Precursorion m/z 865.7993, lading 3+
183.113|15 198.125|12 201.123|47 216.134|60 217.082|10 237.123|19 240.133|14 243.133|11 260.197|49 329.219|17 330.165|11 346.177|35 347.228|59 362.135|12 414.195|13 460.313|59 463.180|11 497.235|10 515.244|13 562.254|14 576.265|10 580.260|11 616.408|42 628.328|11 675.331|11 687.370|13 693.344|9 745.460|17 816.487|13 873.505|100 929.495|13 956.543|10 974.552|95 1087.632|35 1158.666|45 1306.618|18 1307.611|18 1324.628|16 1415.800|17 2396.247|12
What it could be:
  VTYSELETEKGSIALTGAEGVLSKL 0.99
Chemical formula: C114H191N27O41
Calculated monoisotopic mass: 2594.3691 Da
Precursor error: +2.7 ppm
Matched intensity: 85%
Protein: Thioredoxin peroxidase (BJF96_g8783, A0A2J8E1W9)
Position in protein: 142-166
Organism: Verticillium dahliae
Residues the ladder does not order: V1-T2, Y3-E5, E7-K10, G11-S12, G20-V21, K24-L25
Peak identities: b2-H2O+ (183.113) | SK-H2O internal (198.125) | b2+ (201.123) | SK internal (216.134) | SE internal (217.082) | EL internal (243.133) | y2+ (260.197) | y3-H2O+ (329.219) | SEL internal (330.165) | b3-H2O+ (346.177) | y3+ (347.228) | y4+ (460.313) | b5-H2O+ (562.254) | b5+ (580.260) | y6+ (616.408) | b6-H2O+ (675.331) | b6+ (693.344) | y7+ (745.460) | y8+ (816.487) | y9+ (873.505) | y10-H2O+ (956.543) | y10+ (974.552) | y11+ (1087.632) | y12+ (1158.666) | b12-H2O+ (1306.618) | b12-NH3+ (1307.611) | b12+ (1324.628) | y15+ (1415.800)

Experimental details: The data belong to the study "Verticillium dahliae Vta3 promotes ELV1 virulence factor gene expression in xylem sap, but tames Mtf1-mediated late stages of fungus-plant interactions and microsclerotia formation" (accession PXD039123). Sampled organism(s): Verticillium dahliae JR2. Experimental condition: strain: JR2; material: mycelium; medium: potato dextrose medium; time: 5 days growth; extract: GFP-Trap pull-down eluate. Digestion enzyme: trypsin. Mass spectrometer: Q Exactive HF. Peaks come from MaxQuant's processed lists, in which most multiply charged fragments are given as 1+.